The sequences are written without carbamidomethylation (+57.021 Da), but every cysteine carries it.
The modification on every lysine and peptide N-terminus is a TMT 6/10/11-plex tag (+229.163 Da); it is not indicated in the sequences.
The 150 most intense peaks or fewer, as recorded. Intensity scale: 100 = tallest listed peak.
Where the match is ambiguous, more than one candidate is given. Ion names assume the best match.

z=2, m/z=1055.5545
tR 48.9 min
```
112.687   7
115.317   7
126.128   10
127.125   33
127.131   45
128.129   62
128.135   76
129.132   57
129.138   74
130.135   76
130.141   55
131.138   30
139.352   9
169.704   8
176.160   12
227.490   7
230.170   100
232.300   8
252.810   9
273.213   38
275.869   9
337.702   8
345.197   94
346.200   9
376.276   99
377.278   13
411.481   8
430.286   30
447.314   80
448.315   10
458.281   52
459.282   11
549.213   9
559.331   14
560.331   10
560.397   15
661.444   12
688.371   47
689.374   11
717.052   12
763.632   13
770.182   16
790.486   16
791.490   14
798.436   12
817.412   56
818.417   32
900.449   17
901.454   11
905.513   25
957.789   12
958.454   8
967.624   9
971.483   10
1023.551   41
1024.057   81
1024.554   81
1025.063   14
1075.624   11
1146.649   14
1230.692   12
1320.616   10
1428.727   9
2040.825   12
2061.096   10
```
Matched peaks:
ion	m/z
y(1)	376.276
y(2)	447.314
y(3)	560.397
y(4)	661.444
y(5)	790.486
y(6)	905.513
y(8)	1075.624
y(9)	1146.649
b(1)	345.197
b(2)	458.281
b(3)	559.331
b(4)	688.371
b(5)	817.412
b(10)	1320.616
b(6)-CH4SO	900.449
b(7)-CH4SO	971.483
a(2)	430.286
precursor-CH4SO²⁺	1023.551
intact tag	230.170
reporter	126.128
reporter	127.125
reporter	127.131
reporter	128.129
reporter	128.135
reporter	129.132
reporter	129.138
reporter	130.135
reporter	130.141
reporter	131.138
b(1) iso1	346.200
y(1) iso1	377.278
y(2) iso1	448.315
b(2) iso1	459.282
b(3) iso1	560.331
b(4) iso1	689.374
y(5) iso1	791.490
b(5) iso1	818.417
b(6)-CH4SO iso1	901.454
precursor-CH4SO²⁺ iso1	1024.057
precursor-CH4SO²⁺ iso2	1024.554
precursor-CH4SO²⁺ iso3	1025.063
Interpretation: N(deam)LTEEM(ox)AGLDETIAK (very high)
Mods: deamidation on N1 and oxidation on M6
Monoisotopic mass: 2109.0917 Da
Intensity explained: 85%

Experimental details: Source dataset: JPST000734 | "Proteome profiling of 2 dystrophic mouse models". The sample analysed here came from Mus musculus. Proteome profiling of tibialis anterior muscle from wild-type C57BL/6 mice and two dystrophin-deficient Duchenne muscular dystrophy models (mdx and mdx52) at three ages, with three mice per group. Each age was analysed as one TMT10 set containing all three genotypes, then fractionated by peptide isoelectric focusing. Experimental condition: strain: C57BL/6 background; material: tibialis anterior muscle; health: mixed: healthy and Duchenne muscular dystrophy models; time: 16 weeks of age; multiplexed genotypes: wild type, mdx, mdx52 (3 mice each); fraction: IEF fraction 04. The sample was digested using trypsin. Recorded with HCD fragmentation (instrument: Q Exactive).